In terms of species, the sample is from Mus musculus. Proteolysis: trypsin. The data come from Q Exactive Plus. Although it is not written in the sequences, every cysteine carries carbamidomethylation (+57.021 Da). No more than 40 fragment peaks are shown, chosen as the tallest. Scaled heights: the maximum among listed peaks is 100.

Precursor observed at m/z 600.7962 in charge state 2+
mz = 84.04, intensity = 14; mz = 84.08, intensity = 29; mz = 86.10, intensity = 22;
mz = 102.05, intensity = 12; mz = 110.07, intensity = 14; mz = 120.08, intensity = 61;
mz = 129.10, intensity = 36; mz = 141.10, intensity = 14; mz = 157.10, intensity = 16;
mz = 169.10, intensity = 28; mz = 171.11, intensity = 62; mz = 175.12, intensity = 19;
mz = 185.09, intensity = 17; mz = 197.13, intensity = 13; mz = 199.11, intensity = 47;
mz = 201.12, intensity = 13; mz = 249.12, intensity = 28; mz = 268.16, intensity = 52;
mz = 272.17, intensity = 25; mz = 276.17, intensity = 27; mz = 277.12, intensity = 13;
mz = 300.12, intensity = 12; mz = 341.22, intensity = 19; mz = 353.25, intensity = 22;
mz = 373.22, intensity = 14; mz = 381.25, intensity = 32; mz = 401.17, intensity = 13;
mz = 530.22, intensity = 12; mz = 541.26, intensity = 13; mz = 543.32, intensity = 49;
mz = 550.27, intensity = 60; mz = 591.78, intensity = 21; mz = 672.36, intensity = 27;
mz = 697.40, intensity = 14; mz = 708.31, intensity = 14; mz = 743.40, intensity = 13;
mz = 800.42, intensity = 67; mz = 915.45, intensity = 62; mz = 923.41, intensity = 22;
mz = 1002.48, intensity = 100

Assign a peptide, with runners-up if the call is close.
TPSN(deam)GAEGLTPR - almost certain

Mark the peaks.
immonium E-H2O = 84.04, immonium L/I = 86.10, immonium E = 102.05, int(PS-CO) = 157.10, a2+ = 171.11, y1+ = 175.12, int(PS) = 185.09, b2+ = 199.11, y2+ = 272.17, int(PSN(deam)) = 300.12, y3+ = 373.22, b4+ = 401.17, y11-H2O++ = 541.26, y5+ = 543.32, y11++ = 550.27, y6+ = 672.36, y7+ = 743.40, y8+ = 800.42, y9+ = 915.45, y10+ = 1002.48

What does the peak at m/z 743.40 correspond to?
The peak at m/z 743.40 is the ion y7+, which here means the last 7 residues (AEGLTPR), charge 1+.

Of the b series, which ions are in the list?
b2 and b4.

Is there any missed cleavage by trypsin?
Zero missed sites.

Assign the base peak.
m/z 1002.48 corresponds to y10+, i.e. the last 10 residues (SNGAEGLTPR), charge 1+.